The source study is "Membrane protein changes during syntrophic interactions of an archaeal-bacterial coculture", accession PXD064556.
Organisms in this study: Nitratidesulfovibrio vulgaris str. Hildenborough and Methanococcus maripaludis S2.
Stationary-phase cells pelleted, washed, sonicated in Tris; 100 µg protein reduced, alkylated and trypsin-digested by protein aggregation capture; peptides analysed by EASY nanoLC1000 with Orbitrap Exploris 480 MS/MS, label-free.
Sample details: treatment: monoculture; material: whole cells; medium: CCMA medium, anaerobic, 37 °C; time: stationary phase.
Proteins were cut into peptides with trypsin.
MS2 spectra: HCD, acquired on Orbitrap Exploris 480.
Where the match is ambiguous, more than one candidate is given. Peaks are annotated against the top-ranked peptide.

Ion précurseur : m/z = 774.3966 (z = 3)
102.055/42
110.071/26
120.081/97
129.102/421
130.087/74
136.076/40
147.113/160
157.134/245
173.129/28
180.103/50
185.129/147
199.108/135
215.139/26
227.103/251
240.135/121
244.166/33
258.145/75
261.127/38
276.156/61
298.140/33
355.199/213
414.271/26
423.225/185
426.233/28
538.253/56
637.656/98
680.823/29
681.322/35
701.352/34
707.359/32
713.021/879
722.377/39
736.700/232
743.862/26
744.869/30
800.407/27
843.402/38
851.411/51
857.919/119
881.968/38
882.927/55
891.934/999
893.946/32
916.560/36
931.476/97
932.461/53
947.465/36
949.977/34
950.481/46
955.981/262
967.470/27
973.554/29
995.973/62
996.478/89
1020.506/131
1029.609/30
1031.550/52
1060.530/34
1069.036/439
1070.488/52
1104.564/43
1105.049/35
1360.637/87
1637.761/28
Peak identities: 102.055 [E immonium]; 120.081 [F immonium]; 129.102 [y1-H2O]; 130.087 [y1-NH3]; 147.113 [y1]; 157.134 [a2]; 185.129 [b2]; 199.108 [int PE-CO]; 227.103 [int PE]; 258.145 [y2-H2O]; 276.156 [y2]; 298.140 [int APE]; 355.199 [int PEK]; 423.225 [y3]; 426.233 [int APEK]; 538.253 [y4]; 713.021 [y17 3+]; 722.377 [y6]; 736.700 [y18 3+]; 800.407 [b13 2+]; 843.402 [y13 2+]; 851.411 [y7]; 882.927 [y14-H2O 2+]; 891.934 [y14 2+]; 947.465 [y15-NH3 2+]; 949.977 [b16 2+]; 950.481 [b16 2+ 13C]; 955.981 [y15 2+]; 1020.506 [y16 2+]; 1060.530 [y17-NH3 2+]; 1069.036 [y17 2+]
Leading candidate: IAPEKPMVFRWDEALDFEK
Conf.: confident, 99%
Theoretical neutral mass: 2320.1562 Da; Precursor mass error: +5.1 ppm; Bond coverage: 12 of 18; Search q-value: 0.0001; Species: Methanococcus maripaludis; Order taken from the database: M7-D12, A14-L15